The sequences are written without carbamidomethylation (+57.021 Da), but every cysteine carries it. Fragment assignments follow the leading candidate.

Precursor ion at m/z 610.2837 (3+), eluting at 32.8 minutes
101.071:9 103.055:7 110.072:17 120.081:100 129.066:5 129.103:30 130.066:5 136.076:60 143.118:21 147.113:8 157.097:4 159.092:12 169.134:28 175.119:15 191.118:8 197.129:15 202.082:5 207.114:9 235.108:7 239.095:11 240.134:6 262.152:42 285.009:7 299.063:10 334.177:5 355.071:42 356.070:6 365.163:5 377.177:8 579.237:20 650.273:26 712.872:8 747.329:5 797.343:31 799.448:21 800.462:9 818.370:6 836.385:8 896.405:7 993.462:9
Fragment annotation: {"y1": 175.119, "y2": 262.152, "y3": 377.177, "y5": 579.237, "y6": 650.273, "y7": 797.343, "y8": 896.405, "y9": 993.462, "b2": 157.097, "b8": 836.385, "b7-H2O": 747.329, "b8-H2O": 818.370, "a2": 129.103, "int PV-CO": 169.134, "int PV": 197.129, "imm Q": 101.071, "imm F": 120.081, "imm Y": 136.076}
Top candidate: VGDQYTTAPVFASDDSR - firm
PTMs: none
Molecular formula: C78H117N21O30
Precursor mass error: +1.0 ppm
Bonds covered: 9 of 16
Precursor neutral mass: 1827.829 Da

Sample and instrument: Protein digestion was performed with trypsin. Fragmentation was carried out by HCD, with Q Exactive HF as the instrument.